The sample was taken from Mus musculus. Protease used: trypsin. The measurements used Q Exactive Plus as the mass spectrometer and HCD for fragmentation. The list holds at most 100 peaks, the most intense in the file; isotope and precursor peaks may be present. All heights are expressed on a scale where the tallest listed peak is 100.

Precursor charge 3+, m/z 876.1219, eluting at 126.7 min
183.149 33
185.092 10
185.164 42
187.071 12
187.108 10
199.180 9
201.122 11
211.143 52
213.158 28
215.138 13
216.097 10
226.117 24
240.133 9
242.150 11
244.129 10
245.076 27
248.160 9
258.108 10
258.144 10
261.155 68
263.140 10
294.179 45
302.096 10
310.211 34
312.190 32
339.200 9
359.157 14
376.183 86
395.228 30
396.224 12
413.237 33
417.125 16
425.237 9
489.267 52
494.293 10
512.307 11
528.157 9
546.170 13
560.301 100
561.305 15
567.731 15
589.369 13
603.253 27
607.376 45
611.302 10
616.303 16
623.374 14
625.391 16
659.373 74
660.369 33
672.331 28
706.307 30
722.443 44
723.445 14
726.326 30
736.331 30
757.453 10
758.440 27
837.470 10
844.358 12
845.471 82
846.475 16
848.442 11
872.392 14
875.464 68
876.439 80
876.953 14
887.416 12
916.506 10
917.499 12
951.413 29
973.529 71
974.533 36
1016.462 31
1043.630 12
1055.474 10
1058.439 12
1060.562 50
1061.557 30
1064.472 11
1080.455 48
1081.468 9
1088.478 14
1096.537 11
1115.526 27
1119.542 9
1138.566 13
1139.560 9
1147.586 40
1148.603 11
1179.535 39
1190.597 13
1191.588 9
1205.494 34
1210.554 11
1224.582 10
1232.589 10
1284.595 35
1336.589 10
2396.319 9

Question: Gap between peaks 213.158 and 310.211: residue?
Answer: gap=97.053; residue=proline (P); residue mass=97.053

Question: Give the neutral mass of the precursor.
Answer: Evaluating 3 × (m/z − 1.00728) gives 2625.344 Da.

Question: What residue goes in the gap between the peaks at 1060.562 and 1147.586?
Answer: The separation is 87.024, consistent with serine (S) at residue mass 87.032.

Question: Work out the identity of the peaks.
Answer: 261.155 [y2 +NK], 376.183 [y3 +D], 489.267 [y4 +I], 560.301 [y5 +A], 659.373 [y6 +V], 758.440 [y7 +V], 845.471 [y8 +S], 916.506 [y9 +A], 973.529 [y10 +G], 1060.562 [y11 +S], 1147.586 [y12 +S], 213.158 [b2 +VL], 310.211 [b3 +P], 625.391 [b6 +LTT], 722.443 [b7 +P], 244.129 [y2-17], 359.157 [y3-17], 887.416 [y18-18(2+)], 607.376 [b6-18], 185.164 [a2], 183.149 [internal LP-28], 187.071 [internal GE], 187.108 [internal SV], 211.143 [internal LP], 215.138 [internal LT], 216.097 [internal SGA], 240.133 [internal ASV-18], 245.076 [internal ED], 258.144 [internal ASV], 294.179 [internal PLT-18], 302.096 [internal DGE], 312.190 [internal PLT], 413.237 [internal PLTT], 417.125 [internal DGED], 425.237 [internal PLVD], 611.302 [internal PLVDGE], 623.374 [internal PLTTPL], 561.305 [y5 isotope], 723.445 [b7 isotope], 846.475 [y8 isotope], 974.533 [y10 isotope], 1061.557 [y11 isotope]

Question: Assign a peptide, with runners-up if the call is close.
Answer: VLPLTTPLVDGEDESSGASVVAIDNK
Est. probability: 0.99
Alternative assignments: none close

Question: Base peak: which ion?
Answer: For m/z 560.301, the assignment is y5: the last 5 residues (AIDNK), charge 1+.

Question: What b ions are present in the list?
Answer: b2, b3, b6 and b7.

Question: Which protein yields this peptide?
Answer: TSC22 domain family protein 1 (Tsc22d1, P62500), residues 962 to 987.